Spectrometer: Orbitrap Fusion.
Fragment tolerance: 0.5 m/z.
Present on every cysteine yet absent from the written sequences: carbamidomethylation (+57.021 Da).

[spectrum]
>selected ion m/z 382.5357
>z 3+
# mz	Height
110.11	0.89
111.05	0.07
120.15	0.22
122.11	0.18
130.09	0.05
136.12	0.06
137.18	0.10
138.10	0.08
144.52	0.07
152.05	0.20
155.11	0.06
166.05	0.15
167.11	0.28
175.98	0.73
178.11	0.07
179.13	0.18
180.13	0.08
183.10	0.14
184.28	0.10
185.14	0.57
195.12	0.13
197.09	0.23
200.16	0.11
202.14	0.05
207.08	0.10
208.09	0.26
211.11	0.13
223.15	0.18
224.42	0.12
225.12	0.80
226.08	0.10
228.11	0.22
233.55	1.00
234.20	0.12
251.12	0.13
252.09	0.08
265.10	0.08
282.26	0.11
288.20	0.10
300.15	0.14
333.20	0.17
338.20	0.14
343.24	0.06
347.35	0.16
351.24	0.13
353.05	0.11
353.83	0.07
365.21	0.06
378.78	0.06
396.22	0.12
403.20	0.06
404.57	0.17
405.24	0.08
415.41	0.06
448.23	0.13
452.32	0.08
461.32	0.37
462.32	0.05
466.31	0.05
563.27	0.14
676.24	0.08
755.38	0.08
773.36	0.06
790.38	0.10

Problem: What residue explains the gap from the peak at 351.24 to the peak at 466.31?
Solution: The separation is 115.07, consistent with aspartate (D) at residue mass 115.03.

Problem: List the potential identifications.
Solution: {"SHLNLDDR[+10.0083]R[+10.0083]": 0.99}

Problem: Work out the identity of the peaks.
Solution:
110.11  immonium H
167.11  y1-H2O
185.14  y1
197.09  a2
207.08  b2-H2O
225.12  b2
233.55  y3++
333.20  y2-H2O
338.20  b3
351.24  y2
448.23  y3-H2O
452.32  b4
461.32  y7++
466.31  y3

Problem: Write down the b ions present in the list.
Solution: b2, b3 and b4.

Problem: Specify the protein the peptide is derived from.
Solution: Polynucleotide 5'-hydroxyl-kinase NOL9 (NOL9, Q5SY16), residues 201 to 209.

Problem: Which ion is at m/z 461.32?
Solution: m/z 461.32 is identified as y7++, representing the last 7 residues (LNLDDRR), charge 2+.